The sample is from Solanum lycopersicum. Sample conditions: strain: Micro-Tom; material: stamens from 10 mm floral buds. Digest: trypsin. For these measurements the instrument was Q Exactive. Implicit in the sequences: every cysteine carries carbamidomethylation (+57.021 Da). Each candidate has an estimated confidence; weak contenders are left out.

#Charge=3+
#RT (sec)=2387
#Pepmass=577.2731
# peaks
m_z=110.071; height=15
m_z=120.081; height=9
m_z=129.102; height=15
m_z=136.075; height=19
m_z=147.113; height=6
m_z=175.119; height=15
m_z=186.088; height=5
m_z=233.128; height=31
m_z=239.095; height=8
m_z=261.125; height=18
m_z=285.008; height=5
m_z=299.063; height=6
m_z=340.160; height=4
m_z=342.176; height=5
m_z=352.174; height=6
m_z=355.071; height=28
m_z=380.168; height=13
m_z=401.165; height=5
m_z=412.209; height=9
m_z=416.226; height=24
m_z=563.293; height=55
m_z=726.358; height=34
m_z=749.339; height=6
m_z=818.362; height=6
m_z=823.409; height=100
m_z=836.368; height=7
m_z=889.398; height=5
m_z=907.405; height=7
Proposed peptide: GQGHPTGNSAPYFGPSR (confidence 99%)
Formula: C75H108N24O24 | Monoisotopic mass: 1728.7968 Da | Precursor mass error: +0.4 ppm | Cleavages seen: 9 of 16 | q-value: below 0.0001 | Source protein: Fumarylacetoacetase (LOC101254443, A0A3Q7ISW6) | Location: 182-198 | Taxon: Solanum lycopersicum | Measured neutral mass: 1728.797 Da
Fragment assignments:
ion	m/z
y7	823.409
y5	563.293
y6	726.358
internal PY-CO	233.128
y4	416.226
imm Y	136.075
internal PY	261.125
imm H	110.071
y1	175.119
b4	380.168
y7++	412.209
imm F	120.081
b9	836.368
b10	907.405
a4	352.174
b9-H2O	818.362
b8	749.339
y3-NH3	342.176
b2	186.088
b10-H2O	889.398